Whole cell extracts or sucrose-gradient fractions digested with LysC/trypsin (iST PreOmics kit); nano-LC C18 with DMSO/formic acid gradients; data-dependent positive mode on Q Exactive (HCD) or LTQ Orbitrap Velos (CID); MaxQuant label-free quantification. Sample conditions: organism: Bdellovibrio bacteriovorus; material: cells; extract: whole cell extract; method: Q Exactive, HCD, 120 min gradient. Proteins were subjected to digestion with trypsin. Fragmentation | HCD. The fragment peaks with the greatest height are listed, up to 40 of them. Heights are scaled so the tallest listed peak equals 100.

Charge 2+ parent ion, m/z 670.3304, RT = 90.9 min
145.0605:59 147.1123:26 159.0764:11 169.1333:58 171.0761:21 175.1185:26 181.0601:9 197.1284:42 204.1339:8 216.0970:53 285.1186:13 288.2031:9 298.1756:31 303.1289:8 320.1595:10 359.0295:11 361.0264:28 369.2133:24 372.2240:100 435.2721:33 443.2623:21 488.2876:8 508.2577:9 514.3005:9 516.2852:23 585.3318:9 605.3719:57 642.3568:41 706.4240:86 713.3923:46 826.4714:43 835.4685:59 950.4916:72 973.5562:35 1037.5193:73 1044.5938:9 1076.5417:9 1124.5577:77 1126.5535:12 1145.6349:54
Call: SGASSDETGIFLR
ID confidence: very high, 99%
Calculated mass: 1338.6416 Da; Error: +3.5 ppm; Cleavages seen: 10 of 12; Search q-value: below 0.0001; Protein match: Type III pantothenate kinase (coaX, Q6MHI0); Location: 32-44
Fragment annotation:
ion	m/z
b(2)	145.0605
internal AS	159.0764
y(1)	175.1185
b(3)	216.0970
b(4)-H2O	285.1186
y(2)	288.2031
b(4)	303.1289
y(3)	435.2721
y(5)	605.3719
y(6)	706.4240
y(7)	835.4685
y(8)	950.4916
y(9)	1037.5193
y(10)	1124.5577